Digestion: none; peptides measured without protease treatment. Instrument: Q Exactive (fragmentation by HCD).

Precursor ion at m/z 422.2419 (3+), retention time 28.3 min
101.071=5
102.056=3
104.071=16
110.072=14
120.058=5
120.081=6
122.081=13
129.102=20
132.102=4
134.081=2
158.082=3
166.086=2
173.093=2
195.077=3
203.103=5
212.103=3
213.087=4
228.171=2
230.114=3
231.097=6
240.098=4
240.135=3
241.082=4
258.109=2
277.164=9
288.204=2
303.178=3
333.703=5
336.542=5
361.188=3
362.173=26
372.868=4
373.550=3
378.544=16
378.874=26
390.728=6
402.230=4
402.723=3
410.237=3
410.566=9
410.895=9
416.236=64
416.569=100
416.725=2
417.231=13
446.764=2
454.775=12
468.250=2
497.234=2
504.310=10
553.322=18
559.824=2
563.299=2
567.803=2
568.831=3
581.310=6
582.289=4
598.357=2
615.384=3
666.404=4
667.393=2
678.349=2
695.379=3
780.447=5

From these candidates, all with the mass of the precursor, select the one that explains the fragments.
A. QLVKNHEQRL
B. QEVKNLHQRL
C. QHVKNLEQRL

Result: B, QEVKNLHQRL.

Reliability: 0.99
Peak annotations: precursor-NH3 3+ = 416.569 | precursor-H2O 3+ = 416.236 | y4 = 553.322 | imm H = 110.072 | y7 2+ = 454.775 | y8 2+ = 504.310 | y4 2+ = 277.164 | y6 2+ = 390.728 | b5-H2O = 581.310 | y6 = 780.447 | y5 2+ = 333.703 | y8 3+ = 336.542 | a1 = 101.071 | b2-H2O = 240.098 | y1 = 132.102 | y5 = 666.404 | b2-NH3 = 241.082 | b5-NH3 = 582.289 | b6-NH3 = 695.379 | a2 = 230.114 | imm E = 102.056 | y9 2+ = 568.831 | b2 = 258.109 | y2 = 288.204 | internal VK = 228.171 | b4-NH3 = 468.250 | y9-H2O 2+ = 559.824